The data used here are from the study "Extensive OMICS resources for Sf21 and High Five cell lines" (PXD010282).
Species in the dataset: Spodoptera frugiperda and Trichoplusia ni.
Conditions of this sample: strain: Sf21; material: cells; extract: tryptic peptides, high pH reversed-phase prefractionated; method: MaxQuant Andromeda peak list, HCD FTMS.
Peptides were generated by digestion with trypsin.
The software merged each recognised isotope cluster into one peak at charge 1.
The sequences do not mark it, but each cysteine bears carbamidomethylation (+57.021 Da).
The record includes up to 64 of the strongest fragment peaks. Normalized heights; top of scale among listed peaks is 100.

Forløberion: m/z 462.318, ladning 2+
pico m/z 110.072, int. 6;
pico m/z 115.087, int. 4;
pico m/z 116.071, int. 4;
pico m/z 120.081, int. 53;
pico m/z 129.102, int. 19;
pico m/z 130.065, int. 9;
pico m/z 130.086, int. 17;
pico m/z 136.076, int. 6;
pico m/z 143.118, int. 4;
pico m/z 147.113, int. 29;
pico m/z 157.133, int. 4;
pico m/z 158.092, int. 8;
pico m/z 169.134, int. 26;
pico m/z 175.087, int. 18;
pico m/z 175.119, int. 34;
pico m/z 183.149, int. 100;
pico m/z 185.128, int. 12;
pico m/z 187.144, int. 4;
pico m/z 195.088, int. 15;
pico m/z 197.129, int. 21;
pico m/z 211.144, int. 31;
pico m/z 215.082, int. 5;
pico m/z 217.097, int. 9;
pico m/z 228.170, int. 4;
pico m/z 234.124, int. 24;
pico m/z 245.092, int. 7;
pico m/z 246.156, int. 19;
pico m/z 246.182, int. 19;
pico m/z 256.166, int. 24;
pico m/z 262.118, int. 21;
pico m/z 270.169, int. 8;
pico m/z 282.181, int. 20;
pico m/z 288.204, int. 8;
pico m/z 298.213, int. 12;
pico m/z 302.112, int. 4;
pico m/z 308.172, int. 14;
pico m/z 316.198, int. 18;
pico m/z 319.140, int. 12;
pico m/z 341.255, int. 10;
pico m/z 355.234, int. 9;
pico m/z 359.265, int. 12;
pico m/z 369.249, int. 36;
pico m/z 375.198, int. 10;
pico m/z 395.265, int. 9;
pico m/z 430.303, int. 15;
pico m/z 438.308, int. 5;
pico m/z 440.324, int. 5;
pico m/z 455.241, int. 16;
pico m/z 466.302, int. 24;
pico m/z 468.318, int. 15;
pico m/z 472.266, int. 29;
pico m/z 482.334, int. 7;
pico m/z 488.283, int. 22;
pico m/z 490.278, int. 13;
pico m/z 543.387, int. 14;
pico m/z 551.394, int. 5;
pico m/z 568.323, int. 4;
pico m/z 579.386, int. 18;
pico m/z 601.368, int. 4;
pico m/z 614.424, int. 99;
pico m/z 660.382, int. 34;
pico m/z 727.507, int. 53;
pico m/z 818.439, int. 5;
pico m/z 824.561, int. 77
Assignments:
y6 614.424
y8 824.561
y7 727.507
internal IALA 369.249
y1 147.113
a2 169.134
internal PIALA 466.302
internal ALA 256.166
b2 197.129
internal PIA 282.181
y1-H2O 129.102
y2 246.182
internal PIALAL 579.386
y1-NH3 130.086
y4 430.303
y5 543.387
y3 359.265
internal IAL 298.213
y3-H2O 341.255
internal PIAL 395.265
y2-H2O 228.170
Candidate: VPIALALVK
Confidence in the match: 0.99
Mods: none
Molecular formula: C45H82N10O10
Intensity explained: 46%
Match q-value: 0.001
Measured neutral mass: 922.621 Da
Order not fixed by the main ion series: none